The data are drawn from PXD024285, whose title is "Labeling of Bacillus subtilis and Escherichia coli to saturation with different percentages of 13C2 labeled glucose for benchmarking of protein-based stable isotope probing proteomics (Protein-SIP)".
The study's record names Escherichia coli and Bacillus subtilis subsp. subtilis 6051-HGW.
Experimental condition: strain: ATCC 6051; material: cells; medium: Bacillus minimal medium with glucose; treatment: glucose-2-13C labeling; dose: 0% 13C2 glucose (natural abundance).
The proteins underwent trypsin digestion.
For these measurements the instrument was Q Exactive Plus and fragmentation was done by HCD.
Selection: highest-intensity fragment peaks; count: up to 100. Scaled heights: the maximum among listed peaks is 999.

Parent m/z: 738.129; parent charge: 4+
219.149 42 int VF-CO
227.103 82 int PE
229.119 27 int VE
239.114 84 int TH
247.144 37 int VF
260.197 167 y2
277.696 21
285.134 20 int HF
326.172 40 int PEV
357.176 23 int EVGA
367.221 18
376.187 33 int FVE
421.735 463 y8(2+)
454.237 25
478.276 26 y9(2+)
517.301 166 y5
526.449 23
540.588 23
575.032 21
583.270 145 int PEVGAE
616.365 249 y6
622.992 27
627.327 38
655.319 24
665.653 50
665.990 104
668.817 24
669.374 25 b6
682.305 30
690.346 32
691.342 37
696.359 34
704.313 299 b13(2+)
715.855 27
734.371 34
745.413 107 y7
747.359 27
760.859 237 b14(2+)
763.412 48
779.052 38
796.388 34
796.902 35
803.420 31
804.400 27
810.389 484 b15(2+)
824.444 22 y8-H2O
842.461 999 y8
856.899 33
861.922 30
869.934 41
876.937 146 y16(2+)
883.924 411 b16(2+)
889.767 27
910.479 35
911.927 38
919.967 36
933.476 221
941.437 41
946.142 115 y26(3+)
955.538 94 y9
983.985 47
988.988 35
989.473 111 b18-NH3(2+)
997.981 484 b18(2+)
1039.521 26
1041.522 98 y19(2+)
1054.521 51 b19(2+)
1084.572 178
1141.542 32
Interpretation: IGITHFAQSELGDIVFVELPEVGAEIK with a calcium ion in place of two protons (+37.947 Da); the site is not settled (90%)
Organism: Bacillus subtilis
Precursor neutral mass: 2948.487 Da